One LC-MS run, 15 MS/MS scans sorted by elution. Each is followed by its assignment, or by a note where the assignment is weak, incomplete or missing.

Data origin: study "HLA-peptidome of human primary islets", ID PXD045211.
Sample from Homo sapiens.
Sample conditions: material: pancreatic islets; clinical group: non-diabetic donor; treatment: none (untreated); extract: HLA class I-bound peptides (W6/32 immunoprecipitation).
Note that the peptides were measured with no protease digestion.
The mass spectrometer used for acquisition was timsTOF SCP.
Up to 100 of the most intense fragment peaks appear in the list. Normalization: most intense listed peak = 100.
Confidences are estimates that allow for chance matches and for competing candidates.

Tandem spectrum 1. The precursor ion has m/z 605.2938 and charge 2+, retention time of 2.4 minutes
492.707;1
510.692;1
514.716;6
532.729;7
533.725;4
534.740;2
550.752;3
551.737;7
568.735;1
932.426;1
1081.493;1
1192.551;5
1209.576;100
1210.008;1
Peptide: KSNNSMAQAMK (prob. 60%)
Peak labels:
532.729 → y10-NH3²⁺
932.426 → b9
1081.493 → y10
1209.576 → precursor

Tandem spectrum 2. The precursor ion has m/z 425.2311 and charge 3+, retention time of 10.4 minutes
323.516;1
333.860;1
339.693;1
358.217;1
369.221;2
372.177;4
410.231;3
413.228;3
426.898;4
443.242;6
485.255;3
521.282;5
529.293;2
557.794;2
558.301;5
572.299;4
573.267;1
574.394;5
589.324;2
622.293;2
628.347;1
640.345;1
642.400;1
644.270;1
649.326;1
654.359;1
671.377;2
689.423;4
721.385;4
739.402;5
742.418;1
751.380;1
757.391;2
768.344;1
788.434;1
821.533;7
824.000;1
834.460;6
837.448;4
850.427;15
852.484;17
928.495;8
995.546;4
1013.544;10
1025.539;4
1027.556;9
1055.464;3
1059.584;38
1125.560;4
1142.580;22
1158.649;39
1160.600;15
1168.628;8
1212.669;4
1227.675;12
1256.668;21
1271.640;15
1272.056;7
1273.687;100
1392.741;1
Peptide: DVKREEKAGEL (prob. 85%)
Peak labels:
443.242 → b7²⁺
521.282 → y9-H2O²⁺
628.347 → b5
757.391 → b6
995.546 → b9-H2O
1013.544 → b9
1059.584 → y9
1125.560 → b10-NH3
1142.580 → b10
1158.649 → y10
1273.687 → precursor

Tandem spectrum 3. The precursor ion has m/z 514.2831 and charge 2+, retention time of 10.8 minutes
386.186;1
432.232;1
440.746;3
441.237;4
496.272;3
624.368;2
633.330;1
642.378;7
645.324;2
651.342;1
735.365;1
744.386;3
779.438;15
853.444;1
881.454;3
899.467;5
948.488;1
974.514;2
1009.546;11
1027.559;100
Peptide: FTHKMVHK (prob. 99%)
Peak labels:
386.186 → b3
432.232 → b7-H2O²⁺
440.746 → y7²⁺
441.237 → b7²⁺
496.272 → b4-H2O
642.378 → y5
645.324 → b5
744.386 → b6
779.438 → y6
853.444 → a7
881.454 → b7
1027.559 → precursor

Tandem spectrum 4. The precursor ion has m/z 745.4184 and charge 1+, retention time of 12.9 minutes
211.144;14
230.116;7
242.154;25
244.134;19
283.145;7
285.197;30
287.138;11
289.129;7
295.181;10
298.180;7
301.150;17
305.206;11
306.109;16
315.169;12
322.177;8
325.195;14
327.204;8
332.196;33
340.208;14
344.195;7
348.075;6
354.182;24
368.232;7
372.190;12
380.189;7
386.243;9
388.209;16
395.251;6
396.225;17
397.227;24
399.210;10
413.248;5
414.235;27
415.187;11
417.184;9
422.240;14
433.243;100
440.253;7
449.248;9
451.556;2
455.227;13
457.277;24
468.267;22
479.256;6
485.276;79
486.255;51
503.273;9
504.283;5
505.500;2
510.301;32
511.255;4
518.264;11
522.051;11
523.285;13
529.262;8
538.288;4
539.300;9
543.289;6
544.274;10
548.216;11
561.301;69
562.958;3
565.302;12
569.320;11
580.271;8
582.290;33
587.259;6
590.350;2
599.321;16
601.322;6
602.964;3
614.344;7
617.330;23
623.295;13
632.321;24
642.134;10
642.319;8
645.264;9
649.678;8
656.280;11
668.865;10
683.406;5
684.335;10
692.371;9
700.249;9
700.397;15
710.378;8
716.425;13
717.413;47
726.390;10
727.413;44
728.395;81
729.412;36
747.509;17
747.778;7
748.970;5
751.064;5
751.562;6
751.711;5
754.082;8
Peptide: LAGATANK (prob. 95%)
Peak labels:
230.116 → internal GAT
242.154 → b3
244.134 → internal ATA
287.138 → internal TAN
295.181 → b4-H2O
301.150 → internal AGAT
332.196 → y3
386.243 → a5
396.225 → b5-H2O
414.235 → b5
433.243 → y4
457.277 → a6
485.276 → b6
504.283 → y5
543.289 → y6-H2O
544.274 → y6-NH3
561.301 → y6
582.290 → b7-NH3
599.321 → b7
727.413 → precursor-H2O
728.395 → precursor-NH3

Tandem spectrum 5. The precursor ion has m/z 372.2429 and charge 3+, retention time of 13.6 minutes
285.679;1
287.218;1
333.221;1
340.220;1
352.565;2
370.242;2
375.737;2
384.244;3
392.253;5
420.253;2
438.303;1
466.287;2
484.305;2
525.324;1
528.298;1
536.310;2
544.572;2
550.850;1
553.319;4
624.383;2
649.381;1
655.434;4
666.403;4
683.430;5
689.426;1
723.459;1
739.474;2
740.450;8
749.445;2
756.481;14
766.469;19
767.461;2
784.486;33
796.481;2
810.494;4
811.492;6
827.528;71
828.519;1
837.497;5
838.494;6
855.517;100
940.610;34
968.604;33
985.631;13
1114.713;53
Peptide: RLRGSLTAIK (prob. 90%)
Peak labels:
285.679 → b5²⁺
333.221 → b6-H2O²⁺
466.287 → b4-NH3
553.319 → b5-NH3
655.434 → a6
666.403 → b6-NH3
683.430 → b6
689.426 → y7
756.481 → a7
766.469 → b7-H2O
767.461 → b7-NH3
784.486 → b7
827.528 → y8-H2O
828.519 → y8-NH3
837.497 → b8-H2O
838.494 → b8-NH3
855.517 → b8
940.610 → y9-H2O
968.604 → b9
1114.713 → precursor

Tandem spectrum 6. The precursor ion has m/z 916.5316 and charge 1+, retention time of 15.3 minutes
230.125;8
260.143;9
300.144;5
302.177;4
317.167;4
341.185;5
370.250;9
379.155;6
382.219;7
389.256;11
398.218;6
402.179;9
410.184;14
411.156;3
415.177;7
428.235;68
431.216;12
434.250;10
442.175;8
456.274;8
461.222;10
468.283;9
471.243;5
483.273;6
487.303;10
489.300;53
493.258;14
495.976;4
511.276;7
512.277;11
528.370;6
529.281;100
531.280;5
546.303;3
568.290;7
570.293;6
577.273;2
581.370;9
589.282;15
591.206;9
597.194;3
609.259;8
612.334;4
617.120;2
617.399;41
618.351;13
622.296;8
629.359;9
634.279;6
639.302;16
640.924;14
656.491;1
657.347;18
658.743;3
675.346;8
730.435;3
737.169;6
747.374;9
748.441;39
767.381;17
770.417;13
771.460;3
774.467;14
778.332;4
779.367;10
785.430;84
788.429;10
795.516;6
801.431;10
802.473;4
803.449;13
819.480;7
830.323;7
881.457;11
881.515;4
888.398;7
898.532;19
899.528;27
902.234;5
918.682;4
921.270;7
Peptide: PAMKTQKL (prob. 95%)
Peak labels:
260.143 → internal MK
300.144 → b3
370.250 → y3-H2O
428.235 → b4
489.300 → y4
511.276 → b5-H2O
529.281 → b5
617.399 → y5
657.347 → b6
730.435 → y6-H2O
748.441 → y6
785.430 → b7
819.480 → y7
898.532 → precursor-H2O

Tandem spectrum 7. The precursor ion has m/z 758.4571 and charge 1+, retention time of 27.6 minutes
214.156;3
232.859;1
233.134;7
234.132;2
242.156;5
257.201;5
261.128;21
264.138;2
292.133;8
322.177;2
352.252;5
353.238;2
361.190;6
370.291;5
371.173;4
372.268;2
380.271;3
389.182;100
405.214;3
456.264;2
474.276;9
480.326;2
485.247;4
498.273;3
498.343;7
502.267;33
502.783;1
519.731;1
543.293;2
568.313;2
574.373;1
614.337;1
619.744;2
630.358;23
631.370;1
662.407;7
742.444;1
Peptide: KKLGAGEG-[-0.9840] (prob. 35%) or KKPGSKN (prob. 30%)
More than one peptide fits the precursor and some of the fragments.
Peak labels (first sequence):
242.156 → internal LGA
257.201 → b2
261.128 → y3
370.291 → b3
371.173 → y5-H2O
389.182 → y5
480.326 → b5-H2O
498.343 → b5
502.267 → y6
630.358 → y7
631.370 → y7 isotope

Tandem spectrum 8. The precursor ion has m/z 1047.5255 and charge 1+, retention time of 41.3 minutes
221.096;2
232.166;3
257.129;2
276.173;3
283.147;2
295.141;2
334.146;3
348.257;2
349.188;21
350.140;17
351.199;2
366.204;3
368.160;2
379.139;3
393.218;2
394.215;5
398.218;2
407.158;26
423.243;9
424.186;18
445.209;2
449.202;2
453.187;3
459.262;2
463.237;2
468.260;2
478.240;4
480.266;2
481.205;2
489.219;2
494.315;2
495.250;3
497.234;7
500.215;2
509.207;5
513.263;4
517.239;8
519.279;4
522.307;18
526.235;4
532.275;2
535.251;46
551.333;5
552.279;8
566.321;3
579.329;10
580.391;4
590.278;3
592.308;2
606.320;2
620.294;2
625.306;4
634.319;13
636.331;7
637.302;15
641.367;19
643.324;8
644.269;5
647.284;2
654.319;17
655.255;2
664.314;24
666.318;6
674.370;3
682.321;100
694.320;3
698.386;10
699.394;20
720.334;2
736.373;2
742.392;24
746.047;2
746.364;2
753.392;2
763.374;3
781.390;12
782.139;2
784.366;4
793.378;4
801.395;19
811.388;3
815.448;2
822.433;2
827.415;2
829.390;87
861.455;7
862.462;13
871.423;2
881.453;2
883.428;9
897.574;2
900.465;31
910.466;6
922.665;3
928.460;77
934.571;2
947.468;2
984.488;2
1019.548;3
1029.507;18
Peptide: GEYGKFFVT (prob. 95%)
Peak labels:
221.096 → internal YG
276.173 → internal KF
295.141 → internal FF
349.188 → internal YGK
350.140 → b3
366.204 → y3
394.215 → internal FFV
407.158 → b4
423.243 → internal KFF
480.266 → internal GKFF
517.239 → b5-H2O
522.307 → internal KFFV
535.251 → b5
641.367 → y5
654.319 → a6
664.314 → b6-H2O
682.321 → b6
698.386 → y6
801.395 → a7
811.388 → b7-H2O
829.390 → b7
861.455 → y7
900.465 → a8
928.460 → b8
1029.507 → precursor-H2O

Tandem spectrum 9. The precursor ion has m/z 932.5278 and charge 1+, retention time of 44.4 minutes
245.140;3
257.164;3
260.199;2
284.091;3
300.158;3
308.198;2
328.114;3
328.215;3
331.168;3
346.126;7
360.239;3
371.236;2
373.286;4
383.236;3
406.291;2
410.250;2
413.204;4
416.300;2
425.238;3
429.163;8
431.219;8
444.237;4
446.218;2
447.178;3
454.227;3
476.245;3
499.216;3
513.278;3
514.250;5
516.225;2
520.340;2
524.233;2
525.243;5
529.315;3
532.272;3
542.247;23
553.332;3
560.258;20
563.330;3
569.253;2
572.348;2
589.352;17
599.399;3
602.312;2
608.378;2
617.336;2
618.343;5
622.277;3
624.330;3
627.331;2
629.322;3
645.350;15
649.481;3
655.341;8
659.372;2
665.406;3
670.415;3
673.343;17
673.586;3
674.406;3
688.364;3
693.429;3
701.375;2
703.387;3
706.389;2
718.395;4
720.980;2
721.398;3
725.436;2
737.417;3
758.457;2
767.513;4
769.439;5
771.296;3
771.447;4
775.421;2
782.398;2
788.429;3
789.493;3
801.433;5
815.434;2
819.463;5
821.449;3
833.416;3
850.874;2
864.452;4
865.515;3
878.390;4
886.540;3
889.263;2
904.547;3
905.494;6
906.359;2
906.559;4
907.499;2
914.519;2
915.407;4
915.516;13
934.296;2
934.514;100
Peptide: LTESEIKL (prob. 95%)
Peak labels:
260.199 → y2
328.114 → internal ESE-H2O
346.126 → internal ESE
371.236 → internal EIK
373.286 → y3
413.204 → b4-H2O
431.219 → b4
447.178 → internal TESE
542.247 → b5-H2O
560.258 → b5
572.348 → y5-NH3
589.352 → y5
645.350 → a6
655.341 → b6-H2O
673.343 → b6
701.375 → y6-NH3
718.395 → y6
801.433 → b7
819.463 → y7
914.519 → precursor-H2O
915.516 → precursor-NH3

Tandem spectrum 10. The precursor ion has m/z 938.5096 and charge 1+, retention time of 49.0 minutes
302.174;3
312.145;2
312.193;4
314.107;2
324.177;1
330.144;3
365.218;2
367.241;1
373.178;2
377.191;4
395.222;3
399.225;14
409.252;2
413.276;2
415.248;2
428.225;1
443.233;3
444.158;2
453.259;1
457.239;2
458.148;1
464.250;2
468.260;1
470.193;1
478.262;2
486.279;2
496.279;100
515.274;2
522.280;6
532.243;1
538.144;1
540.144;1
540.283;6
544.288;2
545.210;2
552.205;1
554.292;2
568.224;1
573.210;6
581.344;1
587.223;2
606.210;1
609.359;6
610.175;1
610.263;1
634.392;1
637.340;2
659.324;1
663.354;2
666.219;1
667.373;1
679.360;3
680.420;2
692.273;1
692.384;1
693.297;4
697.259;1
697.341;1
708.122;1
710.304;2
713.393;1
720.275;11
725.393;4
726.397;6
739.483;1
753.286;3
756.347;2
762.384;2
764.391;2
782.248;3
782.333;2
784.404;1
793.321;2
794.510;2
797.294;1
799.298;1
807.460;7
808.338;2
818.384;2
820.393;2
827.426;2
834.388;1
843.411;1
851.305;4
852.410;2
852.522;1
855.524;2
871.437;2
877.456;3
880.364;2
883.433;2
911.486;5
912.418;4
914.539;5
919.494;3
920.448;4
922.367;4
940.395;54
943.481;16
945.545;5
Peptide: MPTLPPPSV (prob. 95%)
Peak labels:
302.174 → y3
312.193 → internal PTL
330.144 → b3
399.225 → y4
409.252 → internal PTLP
443.233 → b4
478.262 → y5-H2O
496.279 → y5
522.280 → b5-H2O
540.283 → b5
609.359 → y6
637.340 → b6
807.460 → y8

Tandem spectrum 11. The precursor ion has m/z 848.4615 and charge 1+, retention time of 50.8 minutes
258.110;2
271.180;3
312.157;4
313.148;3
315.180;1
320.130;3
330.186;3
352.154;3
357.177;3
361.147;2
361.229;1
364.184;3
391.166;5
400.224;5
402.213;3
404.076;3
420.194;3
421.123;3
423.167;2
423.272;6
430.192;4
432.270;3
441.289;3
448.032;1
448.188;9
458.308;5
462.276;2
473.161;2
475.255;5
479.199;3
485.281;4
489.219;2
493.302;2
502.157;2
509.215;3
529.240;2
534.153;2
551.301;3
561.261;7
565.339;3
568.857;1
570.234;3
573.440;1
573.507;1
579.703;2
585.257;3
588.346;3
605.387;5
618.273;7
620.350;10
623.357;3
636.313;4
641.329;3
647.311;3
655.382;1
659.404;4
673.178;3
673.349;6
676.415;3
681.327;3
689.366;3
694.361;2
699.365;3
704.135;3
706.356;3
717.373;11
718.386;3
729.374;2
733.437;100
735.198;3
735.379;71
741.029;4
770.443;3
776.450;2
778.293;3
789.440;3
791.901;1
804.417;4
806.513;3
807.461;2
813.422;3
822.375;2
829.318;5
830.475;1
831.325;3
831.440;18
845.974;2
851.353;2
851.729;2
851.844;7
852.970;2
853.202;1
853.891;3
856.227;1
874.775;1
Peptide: DGAFGIRI (prob. 95%)
Peak labels:
391.166 → b4
420.194 → a5
441.289 → y4-NH3
448.188 → b5
458.308 → y4
561.261 → b6
588.346 → y5-NH3
605.387 → y5
659.404 → y6-NH3
676.415 → y6
689.366 → a7
699.365 → b7-H2O
717.373 → b7
718.386 → b7 isotope
733.437 → y7
830.475 → precursor-H2O
831.440 → precursor-NH3

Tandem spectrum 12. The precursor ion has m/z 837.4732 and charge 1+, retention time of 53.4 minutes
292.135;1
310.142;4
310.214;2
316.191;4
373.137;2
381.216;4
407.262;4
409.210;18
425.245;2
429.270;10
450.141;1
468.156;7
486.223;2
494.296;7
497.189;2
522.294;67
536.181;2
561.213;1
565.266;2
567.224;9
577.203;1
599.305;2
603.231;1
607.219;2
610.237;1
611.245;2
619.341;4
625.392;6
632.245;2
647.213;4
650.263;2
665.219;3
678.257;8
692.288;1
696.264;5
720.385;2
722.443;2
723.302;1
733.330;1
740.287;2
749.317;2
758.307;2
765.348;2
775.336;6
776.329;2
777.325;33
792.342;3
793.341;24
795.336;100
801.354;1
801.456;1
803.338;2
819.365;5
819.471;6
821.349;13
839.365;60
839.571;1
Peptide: DPPVLPTV (prob. 98%)
Peak labels:
310.142 → b3
310.214 → internal PVL
316.191 → y3
381.216 → a4
407.262 → internal PPVL
409.210 → b4
429.270 → y4
494.296 → a5
522.294 → b5
619.341 → b6
625.392 → y6
720.385 → b7
722.443 → y7
819.471 → precursor-H2O

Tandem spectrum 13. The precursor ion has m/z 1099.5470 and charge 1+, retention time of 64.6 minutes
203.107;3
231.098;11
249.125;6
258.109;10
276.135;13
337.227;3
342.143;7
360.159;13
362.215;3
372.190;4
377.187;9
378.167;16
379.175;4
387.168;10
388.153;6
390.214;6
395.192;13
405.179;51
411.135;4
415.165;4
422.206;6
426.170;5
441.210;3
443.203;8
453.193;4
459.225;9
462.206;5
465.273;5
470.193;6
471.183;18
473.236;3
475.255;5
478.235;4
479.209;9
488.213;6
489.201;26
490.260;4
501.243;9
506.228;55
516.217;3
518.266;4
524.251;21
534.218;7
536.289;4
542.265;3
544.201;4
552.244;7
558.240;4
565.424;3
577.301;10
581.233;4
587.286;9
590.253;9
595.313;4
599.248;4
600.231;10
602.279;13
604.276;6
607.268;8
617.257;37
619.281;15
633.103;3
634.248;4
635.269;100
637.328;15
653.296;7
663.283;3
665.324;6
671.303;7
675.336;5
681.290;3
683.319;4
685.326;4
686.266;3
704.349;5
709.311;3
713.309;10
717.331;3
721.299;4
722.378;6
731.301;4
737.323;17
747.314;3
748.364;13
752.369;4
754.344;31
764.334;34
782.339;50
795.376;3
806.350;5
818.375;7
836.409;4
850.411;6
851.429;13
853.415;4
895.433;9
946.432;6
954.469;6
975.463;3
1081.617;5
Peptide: TEFQEFLSV (prob. 95%)
Peak labels:
203.107 → a2
231.098 → b2
378.167 → b3
379.175 → b3 isotope
387.168 → internal EFQ-H2O
405.179 → internal EFQ
465.273 → y4
478.235 → a4
488.213 → b4-H2O
489.201 → b4-NH3
506.228 → b4
518.266 → internal QEFL
534.218 → internal EFQE
552.244 → internal FQEF
607.268 → a5
617.257 → b5-H2O
635.269 → b5
722.378 → y6
754.344 → a6
764.334 → b6-H2O
782.339 → b6
851.429 → y7-H2O
895.433 → b7

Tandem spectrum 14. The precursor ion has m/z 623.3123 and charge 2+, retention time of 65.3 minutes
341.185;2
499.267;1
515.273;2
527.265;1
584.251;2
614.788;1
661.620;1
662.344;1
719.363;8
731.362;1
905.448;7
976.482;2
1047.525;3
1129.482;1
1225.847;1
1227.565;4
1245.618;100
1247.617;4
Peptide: PTAAWGFWPRG (prob. 99%)
Peak labels:
341.185 → b4
499.267 → a5
515.273 → y4
527.265 → b5
662.344 → y5
719.363 → y6
731.362 → b7
905.448 → y7
976.482 → y8
1047.525 → y9
1245.618 → precursor

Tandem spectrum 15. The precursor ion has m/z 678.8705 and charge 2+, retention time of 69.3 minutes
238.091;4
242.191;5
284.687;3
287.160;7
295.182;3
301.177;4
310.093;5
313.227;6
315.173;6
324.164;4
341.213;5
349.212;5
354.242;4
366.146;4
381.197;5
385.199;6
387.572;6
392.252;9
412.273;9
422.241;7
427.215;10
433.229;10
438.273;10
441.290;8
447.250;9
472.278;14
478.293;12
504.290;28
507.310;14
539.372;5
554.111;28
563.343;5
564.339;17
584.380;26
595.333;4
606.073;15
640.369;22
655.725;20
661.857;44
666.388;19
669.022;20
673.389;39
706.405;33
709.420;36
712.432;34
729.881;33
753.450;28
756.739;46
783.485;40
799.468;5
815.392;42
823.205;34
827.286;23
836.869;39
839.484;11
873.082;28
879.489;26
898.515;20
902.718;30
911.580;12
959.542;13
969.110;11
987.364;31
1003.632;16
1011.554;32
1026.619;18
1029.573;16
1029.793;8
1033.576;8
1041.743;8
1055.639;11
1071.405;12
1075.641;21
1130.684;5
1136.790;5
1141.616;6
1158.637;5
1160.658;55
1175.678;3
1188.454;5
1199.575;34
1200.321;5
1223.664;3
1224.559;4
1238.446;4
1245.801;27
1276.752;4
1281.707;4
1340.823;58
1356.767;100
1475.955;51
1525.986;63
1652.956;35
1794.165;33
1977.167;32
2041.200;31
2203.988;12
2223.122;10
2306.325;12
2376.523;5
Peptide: no peptide assigned